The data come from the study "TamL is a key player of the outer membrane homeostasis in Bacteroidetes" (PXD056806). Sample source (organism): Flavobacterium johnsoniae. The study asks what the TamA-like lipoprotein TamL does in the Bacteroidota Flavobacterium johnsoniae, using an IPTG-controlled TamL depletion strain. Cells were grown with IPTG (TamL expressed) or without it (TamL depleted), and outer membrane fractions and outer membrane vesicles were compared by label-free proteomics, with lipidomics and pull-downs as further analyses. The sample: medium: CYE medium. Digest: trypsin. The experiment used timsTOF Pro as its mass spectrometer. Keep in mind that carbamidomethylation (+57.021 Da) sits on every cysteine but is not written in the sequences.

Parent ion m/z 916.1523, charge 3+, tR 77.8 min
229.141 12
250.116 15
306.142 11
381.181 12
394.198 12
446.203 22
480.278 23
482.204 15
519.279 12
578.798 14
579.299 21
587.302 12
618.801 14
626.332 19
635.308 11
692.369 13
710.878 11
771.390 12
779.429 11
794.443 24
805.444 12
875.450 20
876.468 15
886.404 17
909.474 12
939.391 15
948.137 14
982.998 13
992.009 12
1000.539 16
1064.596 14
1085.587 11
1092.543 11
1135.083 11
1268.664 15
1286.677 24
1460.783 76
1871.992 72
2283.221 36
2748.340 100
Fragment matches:
480.278 → y4
794.443 → y7 +SQV
1460.783 → y13
1871.992 → y17
1000.539 → y18++ +Q
1085.587 → y20++ +GL
2283.221 → y21 +I
875.450 → b9
1286.677 → b13
992.009 → y18-NH3++
446.203 → b5-H2O
1268.664 → b13-H2O
Suggested sequence: SGFTAIGLQPNSLPVIDNQSQVSFVK
Estimated confidence: very likely, 90%
Modifications: none; Elemental formula: C123H196N32O39; Error: +0.5 ppm; Matched intensity: 43%; Bond coverage: 7 of 25; Observed mass: 2745.435 Da; Stretches of unproven order: S1-A5, G7-L8, P10-L13, P14-Q19, S20-V22, S23-K26